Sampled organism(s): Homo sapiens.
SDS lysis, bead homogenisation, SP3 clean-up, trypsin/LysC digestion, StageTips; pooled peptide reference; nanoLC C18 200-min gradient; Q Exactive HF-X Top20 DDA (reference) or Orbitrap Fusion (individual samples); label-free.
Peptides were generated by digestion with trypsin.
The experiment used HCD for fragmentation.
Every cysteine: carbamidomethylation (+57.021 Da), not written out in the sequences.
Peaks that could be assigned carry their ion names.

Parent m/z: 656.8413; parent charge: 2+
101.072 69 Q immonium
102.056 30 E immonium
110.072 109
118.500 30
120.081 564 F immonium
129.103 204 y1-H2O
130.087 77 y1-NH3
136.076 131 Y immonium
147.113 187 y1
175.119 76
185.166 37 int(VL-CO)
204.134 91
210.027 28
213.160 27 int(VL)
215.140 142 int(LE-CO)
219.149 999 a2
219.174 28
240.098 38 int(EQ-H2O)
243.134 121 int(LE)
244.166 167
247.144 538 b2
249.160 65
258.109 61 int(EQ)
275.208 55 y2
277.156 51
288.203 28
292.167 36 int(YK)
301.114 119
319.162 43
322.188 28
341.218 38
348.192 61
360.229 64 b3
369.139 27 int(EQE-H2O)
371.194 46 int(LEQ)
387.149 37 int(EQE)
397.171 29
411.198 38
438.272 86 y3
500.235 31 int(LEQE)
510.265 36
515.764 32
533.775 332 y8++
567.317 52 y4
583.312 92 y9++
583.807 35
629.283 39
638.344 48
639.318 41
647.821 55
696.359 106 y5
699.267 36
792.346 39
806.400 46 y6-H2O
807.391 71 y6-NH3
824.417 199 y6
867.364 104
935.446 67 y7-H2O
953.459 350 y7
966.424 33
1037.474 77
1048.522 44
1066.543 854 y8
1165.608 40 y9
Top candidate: FVLEQEEYKK
Confidence: 99%
PTMs: none; Theoretical neutral mass: 1311.6711 Da; Precursor mass error: -2.3 ppm; Bonds covered: 9 of 9; Specificity: one end was not made by the enzyme